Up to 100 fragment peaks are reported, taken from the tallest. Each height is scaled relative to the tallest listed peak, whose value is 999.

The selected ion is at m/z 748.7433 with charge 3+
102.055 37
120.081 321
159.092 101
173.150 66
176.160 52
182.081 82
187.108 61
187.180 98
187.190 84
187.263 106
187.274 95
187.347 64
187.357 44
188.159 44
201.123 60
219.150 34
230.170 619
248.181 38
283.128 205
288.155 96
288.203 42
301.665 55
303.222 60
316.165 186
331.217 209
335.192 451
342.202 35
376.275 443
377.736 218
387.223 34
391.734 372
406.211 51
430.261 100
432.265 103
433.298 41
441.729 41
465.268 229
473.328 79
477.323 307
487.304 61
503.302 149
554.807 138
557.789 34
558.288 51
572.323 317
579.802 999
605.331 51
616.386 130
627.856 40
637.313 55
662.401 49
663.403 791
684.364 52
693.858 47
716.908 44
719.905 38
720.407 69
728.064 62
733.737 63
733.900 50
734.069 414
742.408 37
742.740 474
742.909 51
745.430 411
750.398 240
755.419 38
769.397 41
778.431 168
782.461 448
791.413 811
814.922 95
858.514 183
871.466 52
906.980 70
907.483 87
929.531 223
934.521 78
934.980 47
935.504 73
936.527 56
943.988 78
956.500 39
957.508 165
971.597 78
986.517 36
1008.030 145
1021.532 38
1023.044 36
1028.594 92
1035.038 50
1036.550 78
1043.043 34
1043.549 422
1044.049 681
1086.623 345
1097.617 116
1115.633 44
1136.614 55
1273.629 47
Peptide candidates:
1. [TMT6plex]-TTALEILDTTGVDWTK[TMT6plex] + a sodium ion in place of a proton (+21.982 Da) (site open) 90%
Protein: Small ribosomal subunit protein uS13 (rpsM, A0A6P1ZCU5) | Protein positions: 28-43 | Species: Oceanidesulfovibrio marinus
Annotation: y(1) 376.275, y(2) 477.323, y(3) 663.403, y(4) 778.431, y(6) 934.521, y(8) 1136.614, y(9) 1273.629, y(9)^2 637.313, y(10)^2 693.858, y(11)^2 750.398, y(12)^2 814.922, y(13)^2 871.466, y(14)^2 906.980, y(15)^2 957.508, b(1) 331.217, b(2) 432.265, b(3) 503.302, b(4) 616.386, b(5) 745.430, b(6) 858.514, b(7) 971.597, a(1) 303.222, prec-18^3 742.740, immonium E 102.055, immonium W 159.092, tag ion 230.170, y(14)^2 iso1 907.483

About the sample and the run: This one is from Oceanidesulfovibrio marinus. Experimental condition: run type: fraction series; strain: CS1; material: cells. Digestion enzyme: trypsin. Fragmentation by HCD; spectra measured on Q Exactive Plus.